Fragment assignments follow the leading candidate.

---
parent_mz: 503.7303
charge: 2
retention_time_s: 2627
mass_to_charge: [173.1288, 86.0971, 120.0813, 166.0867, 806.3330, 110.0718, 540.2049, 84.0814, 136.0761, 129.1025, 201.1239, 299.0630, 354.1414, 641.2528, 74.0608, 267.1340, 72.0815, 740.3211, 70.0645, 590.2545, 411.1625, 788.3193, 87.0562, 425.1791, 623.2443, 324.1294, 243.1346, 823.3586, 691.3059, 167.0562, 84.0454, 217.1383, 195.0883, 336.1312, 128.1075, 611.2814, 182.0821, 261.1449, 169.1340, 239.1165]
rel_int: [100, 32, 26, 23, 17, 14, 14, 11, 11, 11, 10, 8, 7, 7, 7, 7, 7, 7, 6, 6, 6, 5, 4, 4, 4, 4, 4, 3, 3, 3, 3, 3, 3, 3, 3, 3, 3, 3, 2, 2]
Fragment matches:
* 74.0608 = Imm-T
* 84.0454 = Imm-E-H2O
* 86.0971 = Imm-L/I
* 110.0718 = Imm-H
* 120.0813 = Imm-F
* 166.0867 = y1
* 173.1288 = a2
* 195.0883 = internal-HG
* 201.1239 = b2
* 239.1165 = internal-TH
* 267.1340 = y2
* 324.1294 = internal-HGE
* 336.1312 = internal-DTH-H2O
* 354.1414 = internal-DTH
* 411.1625 = internal-DTHG
* 425.1791 = internal-THGE
* 590.2545 = y5
* 611.2814 = b6
* 691.3059 = y6
* 740.3211 = b7
* 788.3193 = y7-H2O
* 806.3330 = y7
* 823.3586 = b8-H2O
Candidates:
1) SIDTHGETF	very high
Mods: none | Error: +5.7 ppm | Share of listed intensity explained: 74% | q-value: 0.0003 | Source protein: Exocyst complex component 5 (EXOC5, O00471) | Organism: Homo sapiens

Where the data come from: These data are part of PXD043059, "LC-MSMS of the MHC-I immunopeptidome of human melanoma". Source species: Homo sapiens. The experiment did not involve protease digestion of the sample. Mass spectrometer used: orbitrap.